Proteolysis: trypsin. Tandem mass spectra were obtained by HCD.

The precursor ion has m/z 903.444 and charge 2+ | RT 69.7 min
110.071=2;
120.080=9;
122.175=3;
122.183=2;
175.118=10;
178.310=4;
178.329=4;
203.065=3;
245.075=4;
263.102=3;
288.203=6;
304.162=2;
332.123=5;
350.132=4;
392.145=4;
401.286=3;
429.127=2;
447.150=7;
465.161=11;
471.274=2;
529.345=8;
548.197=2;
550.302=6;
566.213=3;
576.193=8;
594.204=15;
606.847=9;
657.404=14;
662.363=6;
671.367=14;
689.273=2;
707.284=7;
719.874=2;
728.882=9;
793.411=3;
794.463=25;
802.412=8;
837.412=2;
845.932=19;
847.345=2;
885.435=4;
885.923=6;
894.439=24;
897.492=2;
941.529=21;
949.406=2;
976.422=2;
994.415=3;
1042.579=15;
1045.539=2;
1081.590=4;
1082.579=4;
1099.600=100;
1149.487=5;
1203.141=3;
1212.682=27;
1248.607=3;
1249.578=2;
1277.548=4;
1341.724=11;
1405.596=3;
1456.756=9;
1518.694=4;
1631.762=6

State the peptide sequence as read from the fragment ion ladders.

The neutral mass of the precursor (m/z 903.444, 2+) is 1804.873 Da.

y ions, from the C-terminus, starting at water plus a proton (19.018):
y1 175.118: +156.100 = R
y2 288.203: +113.085 = L/I
y3 401.286: +113.083 = L/I
y4 529.345: +128.059 = Q
y5 657.404: +128.059 = Q
y6 794.463: +137.059 = H
y7 941.529: +147.066 = F
y8 1042.579: +101.050 = T
y9 1099.600: +57.021 = G
y10 1212.682: +113.082 = L/I
y11 1341.724: +129.042 = E
y12 1456.756: +115.032 = D
Subtracting the last y ion from MH+: 349.12 = a gap (could be W + Y, in either order)

We read the b series from the N-terminus, starting from a proton (1.007):
b2 203.065: +202.058 = a gap (could be A + M, or D + S, in either order)
b3 350.132: +147.067 = F
b4 465.161: +115.029 = D
b5 594.204: +129.043 = E
b6 707.284: +113.080 = L/I
b 1149.487: +442.203 = a stretch of undetermined residues
b 1277.548: +128.061 = Q
b 1405.596: +128.048 = Q
b 1518.694: +113.098 = L/I
b 1631.762: +113.068 = L/I
Mass difference, last b ion to MH+ minus H2O: 156.11 = R

These steps get as far as [202.058]FDELGTFHQQLLR, leaving the gaps open. L stands for leucine or isoleucine, which have the same mass.

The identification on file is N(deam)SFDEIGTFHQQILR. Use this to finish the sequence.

N(deam)S accounts for the 202.058 gap (calc. 202.059).
Its calculated mass is 1804.874 Da, and the precursor gives 1804.873.

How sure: near certain
Ions assigned:
y1	175.118
y2	288.203
y3	401.286
y4	529.345
y5	657.404
y6	794.463
y7	941.529
y7++	471.274
y8	1042.579
y9	1099.600
y9++	550.302
y10	1212.682
y10++	606.847
y11	1341.724
y11++	671.367
y12	1456.756
y12++	728.882
y13++	802.412
y14++	845.932
b2	203.065
b3	350.132
b4	465.161
b5	594.204
b6	707.284
b10	1149.487
b11	1277.548
b12	1405.596
b13	1518.694
b14	1631.762
y9-H2O	1081.590
y9-NH3	1082.579
y11-H2O++	662.363
y12-H2O++	719.874
y13-H2O++	793.411
y14-NH3++	837.412
b3-H2O	332.123
b4-H2O	447.150
b5-H2O	576.193
b6-H2O	689.273
b8-H2O	847.345
b9-H2O	994.415
prec-H2O++	894.439
internal-DE	245.075
internal-FD	263.102
internal-FDE	392.145
H immonium	110.071
F immonium	120.080